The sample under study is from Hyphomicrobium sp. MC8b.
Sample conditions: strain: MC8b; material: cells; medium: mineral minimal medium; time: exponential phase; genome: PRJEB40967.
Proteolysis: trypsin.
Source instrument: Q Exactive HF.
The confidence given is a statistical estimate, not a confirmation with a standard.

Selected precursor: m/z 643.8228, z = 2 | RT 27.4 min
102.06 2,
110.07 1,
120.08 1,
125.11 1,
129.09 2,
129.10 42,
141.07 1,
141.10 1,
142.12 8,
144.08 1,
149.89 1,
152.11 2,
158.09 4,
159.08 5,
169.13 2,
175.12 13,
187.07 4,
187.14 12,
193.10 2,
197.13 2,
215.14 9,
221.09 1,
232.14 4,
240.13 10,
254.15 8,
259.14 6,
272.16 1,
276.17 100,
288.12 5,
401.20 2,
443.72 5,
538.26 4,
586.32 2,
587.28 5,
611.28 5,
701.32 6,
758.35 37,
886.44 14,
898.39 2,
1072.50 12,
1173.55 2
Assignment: LTGEKGYFDTR
Conf.: high, 99%
PTMs: none | Theoretical neutral mass: 1285.6303 Da | Bonds covered: 9 of 10
Peak labels: 102.06 = E immonium | 120.08 = F immonium | 141.07 = internal TG-H2O | 158.09 = y_1-NH3 | 159.08 = internal TG | 175.12 = y_1 | 187.07 = internal GE | 187.14 = a_2 | 193.10 = internal GY-CO | 197.13 = b_2-H2O | 215.14 = b_2 | 221.09 = internal GY | 254.15 = b_3-H2O | 259.14 = y_2-NH3 | 272.16 = b_3 | 276.17 = y_2 | 288.12 = internal TGE | 401.20 = b_4 | 443.72 = y_7++ | 538.26 = y_4 | 586.32 = b_6 | 587.28 = y_10++ | 701.32 = y_5 | 758.35 = y_6 | 886.44 = y_7 | 1072.50 = y_9 | 1173.55 = y_10